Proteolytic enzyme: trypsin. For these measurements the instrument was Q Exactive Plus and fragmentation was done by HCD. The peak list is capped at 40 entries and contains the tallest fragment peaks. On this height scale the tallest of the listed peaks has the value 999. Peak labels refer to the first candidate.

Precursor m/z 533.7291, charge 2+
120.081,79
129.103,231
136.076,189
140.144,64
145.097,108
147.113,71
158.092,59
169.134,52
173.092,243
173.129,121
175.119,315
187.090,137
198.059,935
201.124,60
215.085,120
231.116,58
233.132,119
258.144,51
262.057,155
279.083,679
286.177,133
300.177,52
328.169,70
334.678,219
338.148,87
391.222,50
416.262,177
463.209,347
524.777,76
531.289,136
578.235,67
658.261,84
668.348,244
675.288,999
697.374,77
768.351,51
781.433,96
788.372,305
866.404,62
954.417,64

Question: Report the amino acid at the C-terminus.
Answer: Arginine, symbol R.

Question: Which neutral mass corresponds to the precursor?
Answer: The expression (m/z − 1.00728) × 2 evaluates to 1065.444 Da.

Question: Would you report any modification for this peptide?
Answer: Yes. Modification entry: oxidation on M2 and carbamidomethylation on C6.

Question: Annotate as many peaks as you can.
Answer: 175.119 y1 +R; 463.209 y3 +C[+57.0215]Q; 578.235 y4 +D; 675.288 y5 +P; 338.148 y5²⁺; 788.372 y6 +I; 279.083 b2 +MM[+15.9949]; 158.092 y1-NH3; 658.261 y5-NH3; 215.085 b2-CH4SO; 328.169 b3-CH4SO

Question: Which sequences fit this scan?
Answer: MM[+15.9949]IPDC[+57.0215]QR [strong] / M[+15.9949]MIPDC[+57.0215]QR [very weak]
The site of the modification is ambiguous.
Probable co-eluting peptide: TALIHDGLAR/2 at m/z 533.80, with 173.092 b2; 286.177 b3; 416.262 y4; 531.289 y5; 668.348 y6; 781.433 y7